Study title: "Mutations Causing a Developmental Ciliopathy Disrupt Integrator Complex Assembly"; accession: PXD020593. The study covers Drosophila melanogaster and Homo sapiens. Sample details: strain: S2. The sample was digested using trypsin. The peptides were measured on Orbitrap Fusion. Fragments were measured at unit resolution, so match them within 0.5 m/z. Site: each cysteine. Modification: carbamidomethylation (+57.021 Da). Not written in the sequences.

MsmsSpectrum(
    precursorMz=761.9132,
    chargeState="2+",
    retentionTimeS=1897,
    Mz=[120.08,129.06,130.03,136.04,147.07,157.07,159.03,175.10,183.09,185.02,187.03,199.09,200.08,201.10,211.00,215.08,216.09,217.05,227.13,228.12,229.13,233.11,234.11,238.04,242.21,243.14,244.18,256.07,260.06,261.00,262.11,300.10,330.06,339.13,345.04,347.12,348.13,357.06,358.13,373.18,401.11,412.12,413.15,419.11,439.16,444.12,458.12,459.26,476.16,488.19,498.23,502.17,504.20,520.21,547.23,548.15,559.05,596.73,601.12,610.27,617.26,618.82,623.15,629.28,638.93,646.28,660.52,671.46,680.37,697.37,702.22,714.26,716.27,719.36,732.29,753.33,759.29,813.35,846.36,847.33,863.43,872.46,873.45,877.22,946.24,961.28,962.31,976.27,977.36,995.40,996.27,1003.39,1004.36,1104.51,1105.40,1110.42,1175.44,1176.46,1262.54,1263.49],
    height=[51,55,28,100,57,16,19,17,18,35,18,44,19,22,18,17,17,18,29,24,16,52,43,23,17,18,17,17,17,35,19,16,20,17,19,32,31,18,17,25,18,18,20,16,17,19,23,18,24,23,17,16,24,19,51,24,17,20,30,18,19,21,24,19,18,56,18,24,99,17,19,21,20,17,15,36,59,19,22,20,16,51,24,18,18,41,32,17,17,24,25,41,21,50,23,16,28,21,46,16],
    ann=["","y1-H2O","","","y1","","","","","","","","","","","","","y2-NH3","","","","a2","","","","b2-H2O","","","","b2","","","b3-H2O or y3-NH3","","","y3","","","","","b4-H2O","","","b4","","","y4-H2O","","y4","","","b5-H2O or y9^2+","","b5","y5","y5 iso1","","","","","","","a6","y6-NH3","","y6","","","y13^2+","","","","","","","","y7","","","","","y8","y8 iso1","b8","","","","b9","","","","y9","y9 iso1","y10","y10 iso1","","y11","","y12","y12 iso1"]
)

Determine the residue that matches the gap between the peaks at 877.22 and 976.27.
A gap of 99.05 fits valine (V), residue mass 99.07.

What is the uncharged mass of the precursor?
1521.812 Da, i.e. (m/z − 1.00728) × 2.

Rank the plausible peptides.
  YPSATMLLVAELSK: 99%

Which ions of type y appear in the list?
y1, y3, y4, y5, y6, y7, y8, y9, y10, y11, y12 and y13.

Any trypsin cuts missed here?
No missed cleavages.

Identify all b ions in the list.
b2, b4, b5, b8 and b9.

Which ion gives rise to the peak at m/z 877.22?
m/z 877.22 = b8; the first 8 residues (YPSATMLL), charge 1+.